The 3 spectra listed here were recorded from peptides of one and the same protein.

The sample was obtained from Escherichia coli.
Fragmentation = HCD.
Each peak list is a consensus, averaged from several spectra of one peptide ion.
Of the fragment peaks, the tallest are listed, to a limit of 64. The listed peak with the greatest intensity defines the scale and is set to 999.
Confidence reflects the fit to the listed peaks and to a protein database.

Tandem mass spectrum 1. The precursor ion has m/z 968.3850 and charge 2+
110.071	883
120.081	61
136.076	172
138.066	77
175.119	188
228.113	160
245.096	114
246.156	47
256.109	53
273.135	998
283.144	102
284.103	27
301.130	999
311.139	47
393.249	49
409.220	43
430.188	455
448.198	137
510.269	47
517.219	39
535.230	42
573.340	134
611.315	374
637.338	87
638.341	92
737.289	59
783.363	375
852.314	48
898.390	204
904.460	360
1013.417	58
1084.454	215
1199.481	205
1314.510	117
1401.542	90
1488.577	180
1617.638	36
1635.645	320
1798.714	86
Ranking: {"HYFSSN[+0.9840]DADDGDTTYAR": "99%"}
Fragment matches: y1+ (175.12) | y2+ (246.16) | y3+ (409.22) | y4+ (510.27) | y5+ (611.32) | y7+ (783.36) | y8+ (898.39) | y9+ (1013.42) | y10+ (1084.45) | y11+ (1199.48) | y12+ (1314.51) | y13+ (1401.54) | y14+ (1488.58) | y15+ (1635.65) | y16+ (1798.71) | b2+ (301.13) | b3+ (448.20) | b4+ (535.23) | b6+ (737.29) | b7+ (852.31) | y15-H2O+ (1617.64) | b3-H2O+ (430.19) | b4-H2O+ (517.22) | a2+ (273.14) | internal-YF-CO (283.14) | internal-YF (311.14) | imm H (110.07) | imm F (120.08) | imm Y (136.08)

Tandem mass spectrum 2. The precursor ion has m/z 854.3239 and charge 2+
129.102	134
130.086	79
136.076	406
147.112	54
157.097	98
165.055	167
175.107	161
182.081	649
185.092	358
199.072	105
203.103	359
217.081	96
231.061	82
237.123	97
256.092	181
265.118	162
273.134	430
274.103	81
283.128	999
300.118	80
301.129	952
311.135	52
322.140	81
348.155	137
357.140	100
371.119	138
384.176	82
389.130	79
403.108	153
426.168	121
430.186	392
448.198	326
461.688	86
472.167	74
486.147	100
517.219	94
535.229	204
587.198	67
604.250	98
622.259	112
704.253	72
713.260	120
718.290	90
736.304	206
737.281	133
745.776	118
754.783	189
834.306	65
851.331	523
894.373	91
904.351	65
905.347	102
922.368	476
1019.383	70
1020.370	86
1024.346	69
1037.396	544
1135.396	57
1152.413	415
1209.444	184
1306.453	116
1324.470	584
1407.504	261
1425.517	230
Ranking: {"HYFSSNDADDGDTTY": "99%"}
Fragment matches: y1+ (182.08) | y2+ (283.13) | y3+ (384.18) | b2+ (301.13) | b3+ (448.20) | b4+ (535.23) | b5+ (622.26) | b6+ (736.30) | b7+ (851.33) | b7++ (426.17) | b8+ (922.37) | b8++ (461.69) | b9+ (1037.40) | b10+ (1152.41) | b11+ (1209.44) | b12+ (1324.47) | b13+ (1425.52) | b13++ (713.26) | y2-H2O+ (265.12) | b3-H2O+ (430.19) | b4-H2O+ (517.22) | b5-H2O+ (604.25) | b6-H2O+ (718.29) | b7-NH3+ (834.31) | b8-H2O+ (904.35) | b8-NH3+ (905.35) | b9-H2O+ (1019.38) | b9-NH3+ (1020.37) | b10-NH3+ (1135.40) | b12-H2O+ (1306.45) | b13-H2O++ (704.25) | b14-H2O++ (754.78) | a2+ (273.13) | a8+ (894.37) | internal-TT-CO (175.11) | internal-TT-H2O (185.09) | internal-DT-H2O (199.07) | internal-TT (203.10) | internal-DT (217.08) | internal-DD (231.06) | internal-GDT-H2O (256.09) | internal-GDT (274.10) | internal-YF (311.14) | internal-FSS (322.14) | internal-DGDT (389.13) | internal-DDGD (403.11) | imm Y (136.08)

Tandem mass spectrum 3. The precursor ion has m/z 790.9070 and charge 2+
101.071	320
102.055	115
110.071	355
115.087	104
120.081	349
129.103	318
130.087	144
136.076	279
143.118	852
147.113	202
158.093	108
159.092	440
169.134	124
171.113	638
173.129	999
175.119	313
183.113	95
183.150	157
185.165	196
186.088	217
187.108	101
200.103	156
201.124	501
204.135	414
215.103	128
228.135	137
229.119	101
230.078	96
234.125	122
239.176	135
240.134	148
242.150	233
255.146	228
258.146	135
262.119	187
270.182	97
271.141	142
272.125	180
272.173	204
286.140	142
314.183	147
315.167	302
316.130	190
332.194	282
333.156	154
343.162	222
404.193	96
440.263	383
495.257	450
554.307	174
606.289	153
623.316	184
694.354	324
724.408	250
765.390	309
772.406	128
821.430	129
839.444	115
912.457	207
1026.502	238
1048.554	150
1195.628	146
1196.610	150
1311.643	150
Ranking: {"GLVDGLNFAAQYQGK": "99%"}
Fragment matches: y1+ (147.11) | y2+ (204.14) | y3+ (332.19) | y4+ (495.26) | y5+ (623.32) | y6+ (694.35) | y7+ (765.39) | y8+ (912.46) | y9+ (1026.50) | y11+ (1196.61) | y12+ (1311.64) | b2+ (171.11) | b3+ (270.18) | y1-H2O+ (129.10) | y1-NH3+ (130.09) | y2-NH3+ (187.11) | y3-H2O+ (314.18) | y3-NH3+ (315.17) | y5-NH3+ (606.29) | a2+ (143.12) | internal-AAQ (271.14) | internal-VDG (272.13) | internal-DGL (286.14) | internal-NFA (333.16) | internal-NFAA (404.19) | imm Q (101.07) | imm F (120.08) | imm Y (136.08)

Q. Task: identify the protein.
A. Putative outer membrane porin protein NmpC (nmpC, P21420).

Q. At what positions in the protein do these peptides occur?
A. HYFSSNDADDGDTTY (44-58), HYFSSNDADDGDTTYAR (44-60), GLVDGLNFAAQYQGK (164-178).

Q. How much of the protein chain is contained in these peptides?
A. They account for 32 of the protein's 365 residues (9%).